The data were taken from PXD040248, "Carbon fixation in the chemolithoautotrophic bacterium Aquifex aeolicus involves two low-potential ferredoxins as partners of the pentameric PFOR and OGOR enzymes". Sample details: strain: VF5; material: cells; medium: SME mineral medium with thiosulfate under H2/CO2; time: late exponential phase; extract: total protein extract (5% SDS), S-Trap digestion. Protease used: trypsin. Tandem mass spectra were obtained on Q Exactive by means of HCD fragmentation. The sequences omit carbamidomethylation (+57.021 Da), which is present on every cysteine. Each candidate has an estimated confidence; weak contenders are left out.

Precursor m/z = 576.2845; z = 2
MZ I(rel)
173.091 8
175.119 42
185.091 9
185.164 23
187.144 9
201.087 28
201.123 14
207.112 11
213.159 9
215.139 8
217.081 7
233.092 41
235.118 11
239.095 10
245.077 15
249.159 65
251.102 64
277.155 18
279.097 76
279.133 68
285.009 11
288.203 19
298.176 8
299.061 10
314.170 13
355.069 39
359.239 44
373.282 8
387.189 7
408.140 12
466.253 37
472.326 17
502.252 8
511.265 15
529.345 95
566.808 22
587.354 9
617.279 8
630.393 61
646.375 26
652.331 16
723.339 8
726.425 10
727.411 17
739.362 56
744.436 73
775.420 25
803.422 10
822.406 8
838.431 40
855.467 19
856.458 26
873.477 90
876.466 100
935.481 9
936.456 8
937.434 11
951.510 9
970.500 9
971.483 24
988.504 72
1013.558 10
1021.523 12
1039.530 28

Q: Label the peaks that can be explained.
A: y1 (175.119), internal-DE-CO (217.081), internal-DE (245.077), a2 (251.102), b2 (279.097), y2 (288.203), y3 (359.239), b3 (408.140), y4 (472.326), y5 (529.345), y6 (630.393), y7-H2O (726.425), y7-NH3 (727.411), y7 (744.436), y8-H2O (855.467), y8-NH3 (856.458), y8 (873.477), y9-H2O (970.500), y9-NH3 (971.483), y9 (988.504)

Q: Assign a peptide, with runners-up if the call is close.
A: YDENTGLALR
Conf.: 0.90